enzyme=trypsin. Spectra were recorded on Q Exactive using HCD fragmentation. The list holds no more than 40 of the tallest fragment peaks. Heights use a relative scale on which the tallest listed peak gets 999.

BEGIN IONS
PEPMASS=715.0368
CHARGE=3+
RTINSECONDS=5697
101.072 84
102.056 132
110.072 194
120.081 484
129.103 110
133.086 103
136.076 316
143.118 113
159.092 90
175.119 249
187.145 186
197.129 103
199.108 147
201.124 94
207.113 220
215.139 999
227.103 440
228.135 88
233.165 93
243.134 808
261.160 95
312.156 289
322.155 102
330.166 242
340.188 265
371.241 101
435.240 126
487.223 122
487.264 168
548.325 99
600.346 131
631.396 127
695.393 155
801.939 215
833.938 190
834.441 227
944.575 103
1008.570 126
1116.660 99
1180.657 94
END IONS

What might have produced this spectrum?
LESFPELM(+15.99)TAAK(+114.04)FLLM(+15.99)R
Confidence: 0.99
Not ruled out: none

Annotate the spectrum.
y1 175.119
y2 322.155
y3 435.240
y4 548.325
y5 695.393
y7 1008.570
y9 1180.657
y13 2+ 833.938
b2 243.134
b3 330.166
y3-CH4SO 371.241
y5-CH4SO 631.396
y7-CH4SO 944.575
y9-CH4SO 1116.660
y13-CH4SO 2+ 801.939
b3-H2O 312.156
a2 215.139
internal PE-CO 199.108
internal PE 227.103
internal FL-CO 233.165
internal FL 261.160
internal PEL 340.188
internal PELM(+15.99) 487.223
E immonium 102.056
F immonium 120.081
y13 2+ M+1 834.441

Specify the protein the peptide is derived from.
POZ-, AT hook-, and zinc finger-containing protein 1 (PATZ1, Q9HBE1), residues 130 to 146.